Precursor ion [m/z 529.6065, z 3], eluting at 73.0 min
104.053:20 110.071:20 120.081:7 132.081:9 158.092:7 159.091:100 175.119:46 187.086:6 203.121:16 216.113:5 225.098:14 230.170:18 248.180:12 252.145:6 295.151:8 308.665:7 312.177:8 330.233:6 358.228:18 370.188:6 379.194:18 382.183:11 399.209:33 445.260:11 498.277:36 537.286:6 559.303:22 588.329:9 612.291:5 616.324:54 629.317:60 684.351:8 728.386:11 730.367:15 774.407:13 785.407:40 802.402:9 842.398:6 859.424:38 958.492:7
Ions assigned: 175.119 y1; 312.177 y2; 399.209 y3; 498.277 y4; 629.317 y5; 728.386 y6; 785.407 y7; 358.228 b1; 445.260 b2; 559.303 b3; 616.324 b4; 802.402 b5; 859.424 b6; 958.492 b7; 158.092 y1-NH3; 295.151 y2-NH3; 382.183 y3-NH3; 612.291 y5-NH3; 842.398 b6-NH3; 330.233 a1; 588.329 a4; 774.407 a5; 225.098 internal SH; 104.053 Imm-M; 110.071 Imm-H; 159.091 Imm-W; 230.170 tag ion
Top candidate: [+229.1629]-QSNGWGVMVSHR
ID confidence: 0.99
Lower-ranked matches: nothing close
Molecular formula: C65[13C]4H108N21[15N]O19S | Calculated monoisotopic mass: 1585.7986 Da | Observed mass: 1585.798 Da | Specificity: one end was not made by the enzyme | Order taken from the database: none

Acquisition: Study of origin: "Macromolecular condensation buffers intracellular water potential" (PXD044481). Material from Mus musculus was analysed. Recorded for this sample: material: primary lung fibroblasts; tmt channels: control, hypoosmotic, hyperosmotic, low temperature, high temperature (duplicates) mixed in one run. The enzyme used for digestion was trypsin. How were the spectra acquired? On Q Exactive, using HCD.